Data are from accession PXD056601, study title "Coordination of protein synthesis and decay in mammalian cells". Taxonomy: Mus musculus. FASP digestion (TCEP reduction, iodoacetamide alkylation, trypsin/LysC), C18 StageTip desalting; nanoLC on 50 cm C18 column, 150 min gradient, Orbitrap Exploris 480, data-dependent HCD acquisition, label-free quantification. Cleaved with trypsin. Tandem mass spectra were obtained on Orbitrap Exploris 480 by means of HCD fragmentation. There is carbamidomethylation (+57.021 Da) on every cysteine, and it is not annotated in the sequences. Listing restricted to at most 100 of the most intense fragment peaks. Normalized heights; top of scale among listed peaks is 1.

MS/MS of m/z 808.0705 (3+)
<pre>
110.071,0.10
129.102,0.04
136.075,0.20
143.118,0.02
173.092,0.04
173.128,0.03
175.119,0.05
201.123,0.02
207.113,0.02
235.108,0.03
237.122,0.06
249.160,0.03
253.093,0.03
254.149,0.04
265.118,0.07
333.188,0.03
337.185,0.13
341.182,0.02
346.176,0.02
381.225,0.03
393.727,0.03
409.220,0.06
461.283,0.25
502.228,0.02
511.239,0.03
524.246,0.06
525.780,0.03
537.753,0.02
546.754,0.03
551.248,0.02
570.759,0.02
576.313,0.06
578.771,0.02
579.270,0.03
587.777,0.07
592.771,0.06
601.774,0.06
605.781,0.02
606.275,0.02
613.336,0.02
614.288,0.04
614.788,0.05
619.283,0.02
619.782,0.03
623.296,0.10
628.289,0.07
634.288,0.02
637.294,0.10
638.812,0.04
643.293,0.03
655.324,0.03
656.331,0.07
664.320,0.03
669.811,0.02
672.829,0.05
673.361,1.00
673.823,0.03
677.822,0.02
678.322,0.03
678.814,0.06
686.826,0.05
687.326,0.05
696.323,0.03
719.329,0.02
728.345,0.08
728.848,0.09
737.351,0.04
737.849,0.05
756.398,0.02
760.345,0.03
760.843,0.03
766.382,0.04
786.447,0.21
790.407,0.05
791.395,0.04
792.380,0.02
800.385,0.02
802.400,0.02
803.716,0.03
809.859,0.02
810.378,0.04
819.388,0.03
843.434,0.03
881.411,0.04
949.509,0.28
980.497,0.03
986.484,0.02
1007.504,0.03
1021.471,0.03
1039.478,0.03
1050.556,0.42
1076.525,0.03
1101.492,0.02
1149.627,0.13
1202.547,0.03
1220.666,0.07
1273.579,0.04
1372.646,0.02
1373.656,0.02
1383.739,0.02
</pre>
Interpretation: ATVHDNKDGTYAVTYIPDKTGR
Conf.: 99%
Modified residues: none | Error: -1.1 ppm | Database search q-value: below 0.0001 | Measured neutral mass: 2421.190 Da
Annotation: 110.07 = imm(H), 136.08 = imm(Y), 173.09 = b2, 173.13 = int(TV-CO), 175.12 = y1, 201.12 = int(TV), 207.11 = int(YA-CO), 235.11 = int(YA), 237.12 = int(TY-CO), 253.09 = int(HD), 254.15 = b3-H2O, 265.12 = int(TY), 333.19 = y3, 337.19 = y6²⁺, 341.18 = int(PDK), 381.23 = a4, 393.73 = y7²⁺, 409.22 = b4, 461.28 = y4, 511.24 = b10-H2O²⁺, 524.25 = b5, 525.78 = y9²⁺, 576.31 = y5, 592.77 = b11-H2O²⁺, 601.77 = b11²⁺, 628.29 = b12-H2O²⁺, 637.29 = b12²⁺, 656.33 = y6-NH3, 673.36 = y6, 677.82 = b13-H2O²⁺, 678.32 = b13-H2O²⁺+i, 686.83 = b13²⁺, 687.33 = b13²⁺+i, 728.35 = b14-H2O²⁺, 728.85 = b14-H2O²⁺+i, 737.35 = b14²⁺, 737.85 = b14²⁺+i, 766.38 = b7, 786.45 = y7, 802.40 = prec-NH3³⁺, 881.41 = b8, 949.51 = y8, 1007.50 = y18²⁺, 1021.47 = b10-H2O, 1039.48 = b10, 1050.56 = y9, 1149.63 = y10, 1202.55 = b11, 1220.67 = y11, 1273.58 = b12, 1372.65 = b13, 1373.66 = b13+i